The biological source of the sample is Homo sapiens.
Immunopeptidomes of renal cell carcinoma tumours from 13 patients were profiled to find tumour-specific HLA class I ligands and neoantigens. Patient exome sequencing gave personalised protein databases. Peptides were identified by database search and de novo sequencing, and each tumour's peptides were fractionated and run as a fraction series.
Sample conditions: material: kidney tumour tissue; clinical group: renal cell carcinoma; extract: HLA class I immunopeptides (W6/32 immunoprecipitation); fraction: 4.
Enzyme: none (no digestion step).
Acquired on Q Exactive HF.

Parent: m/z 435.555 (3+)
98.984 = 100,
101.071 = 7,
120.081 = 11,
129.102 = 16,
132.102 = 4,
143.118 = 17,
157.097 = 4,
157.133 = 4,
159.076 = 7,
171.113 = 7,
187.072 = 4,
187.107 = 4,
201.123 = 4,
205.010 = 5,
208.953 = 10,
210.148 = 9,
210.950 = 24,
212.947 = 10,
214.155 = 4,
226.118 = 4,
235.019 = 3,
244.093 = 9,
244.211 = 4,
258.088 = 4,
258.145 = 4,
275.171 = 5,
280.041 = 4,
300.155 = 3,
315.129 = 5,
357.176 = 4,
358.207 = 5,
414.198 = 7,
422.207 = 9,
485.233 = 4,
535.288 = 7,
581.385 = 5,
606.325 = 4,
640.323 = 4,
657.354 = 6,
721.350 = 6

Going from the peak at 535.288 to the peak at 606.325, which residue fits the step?
The residue matching the gap of 71.037 is alanine (A), residue mass 71.037.

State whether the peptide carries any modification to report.
Yes. On the peptide: oxidation on M10.

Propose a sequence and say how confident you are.
* AVQDAVDALM(ox)QK (0.99)

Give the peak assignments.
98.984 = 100 n/a,
101.071 = 7 immonium Q,
120.081 = 11 n/a,
129.102 = 16 y1-18,
132.102 = 4 n/a,
143.118 = 17 a2,
157.097 = 4 n/a,
157.133 = 4 n/a,
159.076 = 7 n/a,
171.113 = 7 b2,
187.072 = 4 n/a,
187.107 = 4 n/a,
201.123 = 4 n/a,
205.010 = 5 n/a,
208.953 = 10 n/a,
210.148 = 9 n/a,
210.950 = 24 n/a,
212.947 = 10 n/a,
214.155 = 4 n/a,
226.118 = 4 n/a,
235.019 = 3 n/a,
244.093 = 9 n/a,
244.211 = 4 n/a,
258.088 = 4 n/a,
258.145 = 4 y2-17,
275.171 = 5 y2,
280.041 = 4 n/a,
300.155 = 3 n/a,
315.129 = 5 n/a,
357.176 = 4 n/a,
358.207 = 5 y3-64,
414.198 = 7 b4,
422.207 = 9 y3,
485.233 = 4 b5,
535.288 = 7 y4,
581.385 = 5 n/a,
606.325 = 4 y5,
640.323 = 4 n/a,
657.354 = 6 y6-64,
721.350 = 6 y6

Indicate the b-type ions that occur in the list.
b2, b4 and b5.

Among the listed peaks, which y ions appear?
y2, y3, y4, y5 and y6.

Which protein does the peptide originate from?
Ran GTPase-activating protein 1 (RANGAP1, P46060), residues 489 to 500.